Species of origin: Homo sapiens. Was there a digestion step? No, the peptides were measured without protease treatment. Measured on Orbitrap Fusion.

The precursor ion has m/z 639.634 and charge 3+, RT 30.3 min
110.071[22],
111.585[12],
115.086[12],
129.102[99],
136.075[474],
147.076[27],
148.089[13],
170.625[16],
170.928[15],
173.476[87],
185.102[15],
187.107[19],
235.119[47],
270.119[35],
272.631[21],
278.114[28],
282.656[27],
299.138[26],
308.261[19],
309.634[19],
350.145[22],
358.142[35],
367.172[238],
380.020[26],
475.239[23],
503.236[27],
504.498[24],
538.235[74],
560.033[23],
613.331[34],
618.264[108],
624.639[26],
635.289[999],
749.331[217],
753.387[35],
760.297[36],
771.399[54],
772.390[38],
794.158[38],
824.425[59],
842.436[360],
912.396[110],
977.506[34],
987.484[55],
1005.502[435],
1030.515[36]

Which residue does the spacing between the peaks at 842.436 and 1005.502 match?
With a residue mass of 163.063, tyrosine (Y) matches the gap of 163.066.

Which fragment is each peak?
110.071 H immonium, 136.075 Y immonium, 235.119 internal PH, 270.119 y2, 278.114 internal YN, 309.634 y6-NH3++, 350.145 y3-NH3, 367.172 y3, 503.236 internal PGNPH, 538.235 y5, 613.331 b7, 618.264 y6-NH3, 635.289 y6, 749.331 y7, 753.387 b9-H2O, 771.399 b9, 824.425 b10-H2O, 842.436 b10, 912.396 y8, 977.506 a11, 987.484 b11-H2O, 1005.502 b11

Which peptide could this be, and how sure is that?
AKAAEAAASAYYNPGNPHN (0.99)

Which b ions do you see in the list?
b7, b9, b10 and b11.

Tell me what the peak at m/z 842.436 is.
m/z 842.436 is identified as b10, representing the first 10 residues (AKAAEAAASA), charge 1+.

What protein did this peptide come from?
WW domain-binding protein 2 (WBP2, Q969T9), residues 221 to 239.

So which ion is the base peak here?
Identity of m/z 635.289: y6 - the last 6 residues (PGNPHN), charge 1+.